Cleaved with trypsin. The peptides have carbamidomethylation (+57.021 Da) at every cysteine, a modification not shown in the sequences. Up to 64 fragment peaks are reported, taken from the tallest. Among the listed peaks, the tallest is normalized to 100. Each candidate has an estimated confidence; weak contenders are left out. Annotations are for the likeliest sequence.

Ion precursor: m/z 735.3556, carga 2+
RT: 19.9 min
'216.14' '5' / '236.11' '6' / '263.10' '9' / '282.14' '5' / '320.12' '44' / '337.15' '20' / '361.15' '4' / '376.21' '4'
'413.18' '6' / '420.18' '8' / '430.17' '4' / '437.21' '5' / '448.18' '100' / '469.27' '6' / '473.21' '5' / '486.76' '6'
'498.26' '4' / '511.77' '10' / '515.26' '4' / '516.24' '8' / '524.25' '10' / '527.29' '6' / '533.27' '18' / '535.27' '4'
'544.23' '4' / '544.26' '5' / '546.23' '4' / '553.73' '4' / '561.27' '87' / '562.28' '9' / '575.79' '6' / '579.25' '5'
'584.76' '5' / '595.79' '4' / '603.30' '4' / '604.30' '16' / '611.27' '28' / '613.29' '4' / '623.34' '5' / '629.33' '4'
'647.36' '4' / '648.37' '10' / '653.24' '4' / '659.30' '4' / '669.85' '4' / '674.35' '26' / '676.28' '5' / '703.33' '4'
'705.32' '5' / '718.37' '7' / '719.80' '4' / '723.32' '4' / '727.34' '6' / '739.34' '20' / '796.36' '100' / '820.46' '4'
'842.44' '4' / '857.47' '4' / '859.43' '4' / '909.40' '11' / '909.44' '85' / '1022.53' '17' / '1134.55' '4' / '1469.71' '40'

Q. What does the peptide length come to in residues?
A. It has 13 residues.

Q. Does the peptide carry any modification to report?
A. No, none.

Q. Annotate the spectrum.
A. 524.25 (y4) | 611.27 (y5 +S) | 739.34 (y6 +Q) | 796.36 (y7 +G) | 909.44 (y8 +I) | 1022.53 (y9 +I) | 511.77 (y9++) | 575.79 (y10++ +Q) | 604.30 (y11++ +G) | 263.10 (b2 +DF) | 320.12 (b3 +G) | 448.18 (b4 +Q) | 561.27 (b5 +I) | 674.35 (b6 +I) | 859.43 (b8 +GQ) | 595.79 (y11-NH3++) | 430.17 (b4-H2O) | 544.23 (b5-NH3) | 420.18 (a4) | 533.27 (a5) | 1469.71 (precursor)

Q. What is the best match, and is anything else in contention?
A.
1. DFGQIIGQSFSDR (prob. 0.98)

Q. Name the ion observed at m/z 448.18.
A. It is b4 at m/z 448.18: the first 4 residues (DFGQ), charge 1+.

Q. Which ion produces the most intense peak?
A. The signal at m/z 796.36 is annotated y7: the last 7 residues (GQSFSDR), charge 1+.

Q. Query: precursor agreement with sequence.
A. m/z calculated: 735.3546. Resulting error: +1.4 ppm.